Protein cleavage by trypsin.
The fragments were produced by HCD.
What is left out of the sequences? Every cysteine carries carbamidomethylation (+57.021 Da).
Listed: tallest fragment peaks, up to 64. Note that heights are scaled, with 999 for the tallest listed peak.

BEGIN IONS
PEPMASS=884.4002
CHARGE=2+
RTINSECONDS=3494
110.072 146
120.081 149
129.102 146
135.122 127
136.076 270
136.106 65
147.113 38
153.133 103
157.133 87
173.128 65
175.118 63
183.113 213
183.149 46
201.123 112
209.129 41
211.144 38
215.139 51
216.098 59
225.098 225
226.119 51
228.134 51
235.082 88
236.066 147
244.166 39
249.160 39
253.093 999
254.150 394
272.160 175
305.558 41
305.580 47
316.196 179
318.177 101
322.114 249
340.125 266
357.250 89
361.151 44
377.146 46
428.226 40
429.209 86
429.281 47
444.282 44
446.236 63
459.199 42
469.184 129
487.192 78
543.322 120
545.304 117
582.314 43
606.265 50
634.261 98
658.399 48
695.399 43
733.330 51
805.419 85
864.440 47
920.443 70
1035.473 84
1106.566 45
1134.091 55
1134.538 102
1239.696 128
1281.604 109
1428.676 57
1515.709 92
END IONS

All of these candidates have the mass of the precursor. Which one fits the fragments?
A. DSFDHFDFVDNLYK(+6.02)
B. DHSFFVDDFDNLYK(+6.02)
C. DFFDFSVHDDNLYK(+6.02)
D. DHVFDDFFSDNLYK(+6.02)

B fits best. Matches (b and y ions) = 4 for A, 16 for B, 4 for C and 6 for D.

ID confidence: 0.99
What each peak is:
H immonium: 110.072
F immonium: 120.081
y1-18: 135.122
Y immonium: 136.076
y1-17: 136.106
y1: 153.133
a2: 225.098
int(NL): 228.134
b2-18: 235.082
b2: 253.093
y2: 316.196
b3-18: 322.114
b3: 340.125
int(FDN): 377.146
y3: 429.281
a4: 459.199
b4-18: 469.184
b4: 487.192
y4: 543.322
a5: 606.265
b5: 634.261
b6: 733.330
y6: 805.419
y7: 920.443
y8: 1035.473
y9: 1134.538
y10: 1281.604
y11: 1428.676
y12: 1515.709